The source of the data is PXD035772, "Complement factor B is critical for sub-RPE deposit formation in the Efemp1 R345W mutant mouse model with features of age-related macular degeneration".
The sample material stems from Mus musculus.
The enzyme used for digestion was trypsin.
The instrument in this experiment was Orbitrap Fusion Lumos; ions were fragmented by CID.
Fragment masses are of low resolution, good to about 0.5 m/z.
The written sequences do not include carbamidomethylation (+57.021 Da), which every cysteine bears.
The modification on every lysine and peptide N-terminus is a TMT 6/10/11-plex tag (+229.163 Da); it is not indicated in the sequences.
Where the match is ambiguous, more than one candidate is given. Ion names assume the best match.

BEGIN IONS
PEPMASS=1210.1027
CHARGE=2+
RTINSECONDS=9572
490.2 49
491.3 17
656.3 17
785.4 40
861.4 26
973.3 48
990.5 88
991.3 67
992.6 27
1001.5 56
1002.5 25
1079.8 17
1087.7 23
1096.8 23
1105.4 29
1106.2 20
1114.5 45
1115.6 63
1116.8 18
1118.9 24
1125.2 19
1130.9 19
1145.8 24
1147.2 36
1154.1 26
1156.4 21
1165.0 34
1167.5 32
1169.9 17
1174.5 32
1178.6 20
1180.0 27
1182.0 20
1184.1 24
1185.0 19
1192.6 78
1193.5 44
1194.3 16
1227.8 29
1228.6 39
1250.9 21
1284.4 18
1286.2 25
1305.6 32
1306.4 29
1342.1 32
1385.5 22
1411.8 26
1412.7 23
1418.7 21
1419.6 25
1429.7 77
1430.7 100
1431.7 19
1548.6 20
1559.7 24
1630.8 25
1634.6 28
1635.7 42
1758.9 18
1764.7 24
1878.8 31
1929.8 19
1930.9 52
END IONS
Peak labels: y4 at 490.2, y8 at 861.4, y9 +E at 990.5, y10 +D at 1105.4, y11 +S at 1192.6, y12 +I at 1305.6, y13 +L at 1418.7, y15 +SE at 1634.6, b4 at 656.3, b5 +E at 785.4, b7 +SE at 1001.5, b8 +L at 1114.5, b9 +I at 1227.8, b11 +SD at 1429.7, b16 at 1929.8, y4 isotope at 491.3, y9 isotope at 991.3, b7 isotope at 1002.5, y10 isotope at 1106.2, y11 isotope at 1193.5, y12 isotope at 1306.4
Assignment: IAQNESELISDEAQGDMALR [strong]
Modifications: only the fixed ones
Formula: C97[13C]4H168N27[15N]O38S
Cleavages seen: 9 of 19
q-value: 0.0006
Order not shown by the fragments: I1-N4, S6-E7, A13-D16, M17-R20